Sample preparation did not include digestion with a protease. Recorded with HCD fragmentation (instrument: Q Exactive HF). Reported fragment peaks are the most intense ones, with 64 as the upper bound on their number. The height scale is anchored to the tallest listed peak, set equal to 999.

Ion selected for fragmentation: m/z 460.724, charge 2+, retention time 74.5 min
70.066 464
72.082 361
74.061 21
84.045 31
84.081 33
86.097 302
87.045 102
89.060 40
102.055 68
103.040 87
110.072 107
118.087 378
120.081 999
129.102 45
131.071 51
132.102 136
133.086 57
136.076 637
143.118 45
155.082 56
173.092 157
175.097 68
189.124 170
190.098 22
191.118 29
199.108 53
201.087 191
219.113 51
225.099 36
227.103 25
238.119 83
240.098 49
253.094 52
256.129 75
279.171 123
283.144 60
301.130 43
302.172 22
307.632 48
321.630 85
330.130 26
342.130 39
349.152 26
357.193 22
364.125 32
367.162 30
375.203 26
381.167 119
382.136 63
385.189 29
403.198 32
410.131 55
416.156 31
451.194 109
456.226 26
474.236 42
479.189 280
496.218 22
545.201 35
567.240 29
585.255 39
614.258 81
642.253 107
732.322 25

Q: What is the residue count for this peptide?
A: Its length is 9 residues.

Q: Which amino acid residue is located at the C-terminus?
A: Valine, i.e. V.

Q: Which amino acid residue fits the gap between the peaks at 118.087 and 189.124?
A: The gap is 71.037, which matches alanine (A), residue mass 71.037.

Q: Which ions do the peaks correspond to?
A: y1 +V 118.087 | y2 +A 189.124 | b2 +AE 201.087 | b3 +E 330.130 | b6 +PGT 585.255 | b7 +F 732.322 | b6-H2O 567.240 | a2 173.092 | internal PG 155.082 | internal FA-CO 191.118 | internal EP-CO 199.108 | internal FA 219.113 | internal EP 227.103 | internal PGT-H2O 238.119 | internal PGT 256.129 | internal PGTF 403.198 | internal PGTFA 474.236 | imm. P 70.066 | imm. V 72.082 | imm. T 74.061 | imm. E-H2O 84.045 | imm. E 102.055 | imm. F 120.081

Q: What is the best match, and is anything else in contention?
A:
1. AEEPGTFAV	95%

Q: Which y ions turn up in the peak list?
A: y1 and y2.

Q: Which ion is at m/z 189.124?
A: The peak at m/z 189.124 comes from y2, that is, the last 2 residues (AV), charge 1+.

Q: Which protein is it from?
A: Rab proteins geranylgeranyltransferase component A 1 (CHM, P24386), residues 479 to 487.

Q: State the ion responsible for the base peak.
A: The peak at m/z 120.081 is the ion imm. F, which here means the immonium ion of phenylalanine.